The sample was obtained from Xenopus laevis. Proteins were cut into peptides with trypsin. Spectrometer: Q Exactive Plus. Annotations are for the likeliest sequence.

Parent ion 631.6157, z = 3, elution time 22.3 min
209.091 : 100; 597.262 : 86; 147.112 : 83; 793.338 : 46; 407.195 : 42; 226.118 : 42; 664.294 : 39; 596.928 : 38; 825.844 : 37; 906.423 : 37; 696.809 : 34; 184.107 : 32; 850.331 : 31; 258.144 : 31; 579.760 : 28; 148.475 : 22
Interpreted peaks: y1 147.112, y3 407.195, y6 664.294, y7 793.338, y8 906.423, y10++ 579.760, y12++ 696.809, y14++ 825.844, y2-H2O 258.144, b2-NH3 226.118
Sequences that fit:
1) NKEEAYDHLEAADMEK | confident, 99%
Error: -0.3 ppm
Share of listed intensity explained: 57%
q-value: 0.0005
Residues the ladder does not order: N1-K2, A5-Y6, D7-H8, A11-D13, M14-E15